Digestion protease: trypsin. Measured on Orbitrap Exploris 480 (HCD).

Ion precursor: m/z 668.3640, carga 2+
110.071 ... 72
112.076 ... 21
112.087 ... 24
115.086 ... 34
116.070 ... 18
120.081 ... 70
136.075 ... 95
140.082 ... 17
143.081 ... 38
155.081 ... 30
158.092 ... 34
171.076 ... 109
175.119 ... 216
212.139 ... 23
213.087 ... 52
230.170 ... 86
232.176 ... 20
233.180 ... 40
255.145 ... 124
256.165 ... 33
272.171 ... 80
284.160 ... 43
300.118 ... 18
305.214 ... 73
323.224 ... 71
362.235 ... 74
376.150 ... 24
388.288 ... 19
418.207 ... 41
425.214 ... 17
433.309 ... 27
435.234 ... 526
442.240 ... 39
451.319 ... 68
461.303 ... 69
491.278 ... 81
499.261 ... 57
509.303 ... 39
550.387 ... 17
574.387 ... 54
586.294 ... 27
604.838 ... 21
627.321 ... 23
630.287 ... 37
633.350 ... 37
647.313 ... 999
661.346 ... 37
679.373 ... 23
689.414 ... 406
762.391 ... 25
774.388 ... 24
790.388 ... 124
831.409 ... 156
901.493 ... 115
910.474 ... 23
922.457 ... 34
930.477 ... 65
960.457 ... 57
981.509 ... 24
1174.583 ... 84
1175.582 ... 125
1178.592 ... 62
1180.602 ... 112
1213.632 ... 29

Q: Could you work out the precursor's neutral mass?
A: M = (m/z − 1.00728) × 2 = 1334.713 Da.

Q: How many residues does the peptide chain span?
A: Number of residues: 9.

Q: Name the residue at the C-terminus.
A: R, arginine.

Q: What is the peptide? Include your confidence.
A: [+304.2071]-GVLDPDYPR
Est. probability: 99%

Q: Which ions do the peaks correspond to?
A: 112.087 imm. R-NH3; 136.075 imm. Y; 158.092 y1-NH3; 175.119 y1; 213.087 DP internal; 255.145 y2-NH3; 272.171 y2; 305.214 tag ion; 362.235 b1; 376.150 PDY internal; 418.207 y3-NH3; 433.309 a2; 435.234 y3; 461.303 b2; 574.387 b3; 630.287 y5-NH3; 647.313 y5; 689.414 b4; 901.493 b6

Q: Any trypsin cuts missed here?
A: Count: 0.

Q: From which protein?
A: Vitronectin (VTN, P04004), residues 233 to 241.